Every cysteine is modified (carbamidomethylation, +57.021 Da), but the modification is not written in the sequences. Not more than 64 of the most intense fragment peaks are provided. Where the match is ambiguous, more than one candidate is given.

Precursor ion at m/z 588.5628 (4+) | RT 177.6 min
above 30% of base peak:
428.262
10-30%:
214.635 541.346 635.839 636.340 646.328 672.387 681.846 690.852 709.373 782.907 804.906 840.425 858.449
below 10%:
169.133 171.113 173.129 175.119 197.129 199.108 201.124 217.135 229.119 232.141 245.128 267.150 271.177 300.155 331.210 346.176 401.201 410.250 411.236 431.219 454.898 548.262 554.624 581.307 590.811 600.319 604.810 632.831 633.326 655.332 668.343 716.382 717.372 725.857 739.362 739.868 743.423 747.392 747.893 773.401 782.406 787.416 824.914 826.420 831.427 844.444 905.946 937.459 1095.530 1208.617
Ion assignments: 175.119 (y1+ +R), 232.141 (y2+ +G), 331.210 (y3+ +V), 428.262 (y4+ +P), 214.635 (y4++), 541.346 (y5+ +I), 271.177 (y5++), 672.387 (y6+ +M), 743.423 (y7+ +A), 858.449 (y8+ +D), 581.307 (b5+), 937.459 (b8+ +PMQ), 1095.530 (b10+ +TG), 548.262 (b10++), 1208.617 (b11+ +I), 604.810 (b11++), 655.332 (b12++ +T), 690.852 (b13++ +A), 747.392 (b14++ +I), 804.906 (b15++ +D), 840.425 (b16++ +A), 905.946 (b17++ +M), 410.250 (y4-H2O+), 411.236 (y4-NH3+), 199.108 (b2-NH3+), 646.328 (b12-H2O++), 681.846 (b13-H2O++), 831.427 (b16-H2O++), 169.133 (PV-CO internal), 171.113 (GI internal), 197.129 (PV internal), 201.124 (ID-CO internal), 229.119 (ID internal), 300.155 (AID internal), 401.201 (TAID internal), 747.893 (b14++ isotope)
Candidate sequences:
* KSVHEPMQTGITAIDAMIPVGR 0.99
Modified residues: none
Error: +3.6 ppm
Intensity explained: 70%
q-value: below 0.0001
Precursor neutral mass: 2350.222 Da

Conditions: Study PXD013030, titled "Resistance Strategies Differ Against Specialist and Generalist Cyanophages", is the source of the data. Experimental condition: organism: Synechococcus; treatment: cyanophage infection. Proteolysis was carried out with trypsin. Fragmentation: HCD; instrument: Q Exactive.